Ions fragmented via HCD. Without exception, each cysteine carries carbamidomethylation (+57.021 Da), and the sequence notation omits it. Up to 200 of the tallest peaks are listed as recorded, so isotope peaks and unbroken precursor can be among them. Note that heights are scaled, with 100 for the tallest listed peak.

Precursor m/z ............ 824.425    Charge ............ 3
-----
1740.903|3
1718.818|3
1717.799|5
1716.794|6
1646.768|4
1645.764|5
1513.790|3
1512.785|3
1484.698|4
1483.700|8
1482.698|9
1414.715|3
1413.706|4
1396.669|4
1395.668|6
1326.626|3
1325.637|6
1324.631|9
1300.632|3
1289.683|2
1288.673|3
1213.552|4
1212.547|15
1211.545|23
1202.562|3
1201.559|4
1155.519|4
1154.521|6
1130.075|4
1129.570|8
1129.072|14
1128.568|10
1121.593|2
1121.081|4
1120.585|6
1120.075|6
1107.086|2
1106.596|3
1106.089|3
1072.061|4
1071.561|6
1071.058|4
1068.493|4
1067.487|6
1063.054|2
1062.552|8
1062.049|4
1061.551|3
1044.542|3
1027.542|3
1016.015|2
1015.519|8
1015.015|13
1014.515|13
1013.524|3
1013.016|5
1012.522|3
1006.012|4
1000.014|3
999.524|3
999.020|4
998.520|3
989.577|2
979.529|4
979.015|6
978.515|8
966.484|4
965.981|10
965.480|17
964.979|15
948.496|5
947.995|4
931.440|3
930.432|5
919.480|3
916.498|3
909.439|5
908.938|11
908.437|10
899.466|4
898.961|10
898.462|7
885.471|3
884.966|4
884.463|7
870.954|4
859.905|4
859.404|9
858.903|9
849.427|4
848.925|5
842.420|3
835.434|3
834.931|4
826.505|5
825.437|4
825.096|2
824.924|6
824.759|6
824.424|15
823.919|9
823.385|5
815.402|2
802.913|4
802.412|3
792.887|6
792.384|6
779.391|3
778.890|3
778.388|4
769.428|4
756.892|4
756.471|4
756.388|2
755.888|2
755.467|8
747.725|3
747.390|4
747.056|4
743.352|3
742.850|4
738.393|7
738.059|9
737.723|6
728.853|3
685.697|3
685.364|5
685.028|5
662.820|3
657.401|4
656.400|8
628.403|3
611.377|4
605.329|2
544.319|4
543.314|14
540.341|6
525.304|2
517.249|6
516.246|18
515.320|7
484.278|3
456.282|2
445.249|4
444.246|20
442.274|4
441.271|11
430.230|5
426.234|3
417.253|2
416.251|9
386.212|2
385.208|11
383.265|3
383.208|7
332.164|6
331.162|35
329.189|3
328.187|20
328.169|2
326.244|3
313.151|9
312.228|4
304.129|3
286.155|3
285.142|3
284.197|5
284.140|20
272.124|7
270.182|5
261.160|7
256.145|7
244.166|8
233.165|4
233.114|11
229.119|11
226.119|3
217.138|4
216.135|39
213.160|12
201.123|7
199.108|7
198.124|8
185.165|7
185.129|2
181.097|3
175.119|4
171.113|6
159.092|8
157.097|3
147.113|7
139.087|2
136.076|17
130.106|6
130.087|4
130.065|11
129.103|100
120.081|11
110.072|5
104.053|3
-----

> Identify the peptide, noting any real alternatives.
SKDIVLVAYSALGSHREEPWVD [very high, 99%]

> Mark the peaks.
- 216.135: b2
- 331.162: b3
- 1211.545: y10
- 328.187: int DIV
- 444.246: b4
- 284.140: int PW
- 516.246: y4
- 965.480: y17^2 isotope
- 136.076: imm Y
- 964.979: y17^2
- 824.424: precursor^3
- 1212.547: y10 isotope
- 543.314: b5
- 1129.072: y20^2 isotope
- 1014.515: y18^2
- 1015.015: y18^2 isotope
- 213.160: int IV
- 441.271: int DIVL
- 908.938: y16^2 isotope
- 229.119: int DI
- 233.114: y2
- 1128.568: y20^2
- 908.437: y16^2
- 965.981: y17^2 2nd isotope
- 416.251: a4
- 313.151: b3-H2O
- 1482.698: y13
- 859.404: y15^2 isotope
- 858.903: y15^2
- 1324.631: y11
- 1015.519: y18^2 2nd isotope
- 755.467: b7
- 198.124: b2-H2O
- 1483.700: y13 isotope
- 1129.570: y20^2 2nd isotope
- 159.092: imm W
- 656.400: b6
- 1062.552: y19-NH3^2
- 978.515: b18^2
- 185.165: int IV-CO
- 383.208: int PWV
- 256.145: int PW-CO
- 515.320: a5
- 201.123: int DI-CO
- 199.108: b2-NH3
- 1071.561: y19^2 isotope
- 1120.075: b20^2
- 1120.585: b20^2 isotope
- 1154.521: y9
- 517.249: y4 isotope
- 1395.668: y12
- 332.164: b3 isotope
- 1716.794: y15
- 824.759: precursor^3 isotope
- 979.015: b18^2 isotope
- 171.113: int VA
- 1325.637: y11 isotope
- 1067.487: y8
- 909.439: y16^2 2nd isotope
- 1717.799: y15 isotope
- 930.432: y7
- 826.505: b8
- 284.197: int LVA
- 1645.764: y14
- 110.072: imm H
- 1213.552: y10 2nd isotope
- 859.905: y15^2 2nd isotope
- 1071.058: y19^2
- 1121.081: b20^2 2nd isotope
- 1646.768: y14 isotope
- 445.249: b4 isotope
- 442.274: int DIVL isotope
- 1396.669: y12 isotope
- 1072.061: y19^2 2nd isotope
- 1130.075: y20^2 3rd isotope
- 1484.698: y13 2nd isotope
- 312.228: int VLV
- 657.401: b6 isotope
- 756.471: b7 isotope
- 966.484: y17^2 3rd isotope
- 544.319: b5 isotope
- 1155.519: y9 isotope
- 217.138: b2 isotope
- 1068.493: y8 isotope
- 825.437: precursor^3 3rd isotope
- 329.189: int DIV isotope
- 931.440: y7 isotope
- 383.265: int VLVA
- 628.403: a6
- 285.142: int PW isotope
- 326.244: int IVL
- 286.155: int WV
- 426.234: b4-H2O
- 662.820: y11^2
- 1718.818: y15 2nd isotope
- 525.304: b5-H2O
- 1016.015: y18^2 3rd isotope
- 456.282: int KDIV
- 417.253: a4 isotope
- 185.129: int AL
- 825.096: precursor^3 2nd isotope
- 1063.054: y19-NH3^2 isotope

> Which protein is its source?
Aldo-keto reductase family 1 member C1 (AKR1C1, Q04828), residues 208 to 229; the same sequence is also encoded elsewhere (other genes: 1).

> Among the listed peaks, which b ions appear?
b2, b3, b4, b5, b6, b7, b8, b18 and b20.